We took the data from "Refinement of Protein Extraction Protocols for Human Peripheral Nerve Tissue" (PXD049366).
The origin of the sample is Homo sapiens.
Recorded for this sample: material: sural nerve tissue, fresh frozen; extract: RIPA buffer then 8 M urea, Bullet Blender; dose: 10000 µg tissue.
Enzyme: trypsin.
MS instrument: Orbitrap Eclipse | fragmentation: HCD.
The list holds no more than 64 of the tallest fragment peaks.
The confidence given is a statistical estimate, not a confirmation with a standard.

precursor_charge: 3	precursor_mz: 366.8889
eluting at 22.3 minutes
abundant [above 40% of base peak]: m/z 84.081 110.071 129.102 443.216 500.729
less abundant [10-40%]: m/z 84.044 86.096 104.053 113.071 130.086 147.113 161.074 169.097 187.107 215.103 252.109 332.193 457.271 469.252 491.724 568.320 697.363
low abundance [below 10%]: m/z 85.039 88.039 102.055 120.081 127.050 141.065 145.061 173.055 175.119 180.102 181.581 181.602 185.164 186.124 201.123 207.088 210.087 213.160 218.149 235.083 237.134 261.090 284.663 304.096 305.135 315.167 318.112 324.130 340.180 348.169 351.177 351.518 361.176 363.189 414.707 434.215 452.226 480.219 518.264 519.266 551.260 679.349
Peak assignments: 147.113 = y1 +K; 457.271 = y8²⁺; 186.124 = b2 +GK; 129.102 = y1-H2O; 130.086 = y1-NH3; 169.097 = b2-NH3; 84.044 = E-H2O immonium; 84.081 = K-NH3 immonium; 86.096 = L/I immonium; 88.039 = D immonium; 102.055 = E immonium
Candidates, best first: {"GKPDKIEALK": 0.60}